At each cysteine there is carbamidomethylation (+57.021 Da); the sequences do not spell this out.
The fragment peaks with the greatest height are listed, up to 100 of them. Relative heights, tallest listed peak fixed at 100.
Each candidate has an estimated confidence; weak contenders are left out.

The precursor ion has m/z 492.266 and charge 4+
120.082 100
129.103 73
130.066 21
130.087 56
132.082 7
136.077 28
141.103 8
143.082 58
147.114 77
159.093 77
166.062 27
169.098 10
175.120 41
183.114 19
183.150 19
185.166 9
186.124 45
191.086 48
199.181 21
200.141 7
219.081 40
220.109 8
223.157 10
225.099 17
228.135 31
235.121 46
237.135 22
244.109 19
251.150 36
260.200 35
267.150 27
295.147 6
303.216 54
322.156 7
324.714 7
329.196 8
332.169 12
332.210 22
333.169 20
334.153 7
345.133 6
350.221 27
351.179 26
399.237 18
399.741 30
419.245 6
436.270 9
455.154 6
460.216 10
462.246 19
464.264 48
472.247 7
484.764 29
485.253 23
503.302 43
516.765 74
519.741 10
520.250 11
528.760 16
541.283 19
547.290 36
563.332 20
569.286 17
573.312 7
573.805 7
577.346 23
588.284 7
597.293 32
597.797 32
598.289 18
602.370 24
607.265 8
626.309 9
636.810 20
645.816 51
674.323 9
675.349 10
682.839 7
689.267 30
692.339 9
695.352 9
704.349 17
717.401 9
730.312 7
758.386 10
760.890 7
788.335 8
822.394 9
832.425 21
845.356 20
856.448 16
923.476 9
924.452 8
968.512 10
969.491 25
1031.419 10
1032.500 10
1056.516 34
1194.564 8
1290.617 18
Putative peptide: INVHLVPHSHDDVGWLK
Match probability: 50%
Other contenders: LNVHLVPHSHDDVGWLK - 50%
I/L variants: identical fragment masses.
Ion assignments under the best match: 129.103: y1-H2O; 130.087: y1-NH3; 147.114: y1; 159.093: Imm-W; 200.141: a2; 228.135: b2; 260.200: y2; 350.221: VHL internal; 351.179: NVH internal; 436.270: a4; 455.154: SHDD internal; 464.264: b4; 485.253: y8++; 503.302: y4; 520.250: y9-NH3++; 528.760: y9++; 547.290: y14+++; 577.346: b5; 588.284: y10-H2O++; 597.293: y10++; 597.797: y10++ iso1; 602.370: y5; 636.810: y11-H2O++; 645.816: y11++; 674.323: b12-NH3++; 682.839: b12++; 689.267: PHSHDD internal; 695.352: y12++; 717.401: y6; 760.890: b14++; 832.425: y7; 969.491: y8; 1056.516: y9; 1290.617: y11

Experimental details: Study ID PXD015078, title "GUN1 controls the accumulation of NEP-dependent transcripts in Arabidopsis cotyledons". Biological source: Arabidopsis thaliana. Sample details: strain: Col-0; genotype: wild type; material: seedlings (cotyledons); treatment: lincomycin; time: 6 days after sowing; extract: soluble protein fraction. The protease here was trypsin. Which instrument? Q Exactive.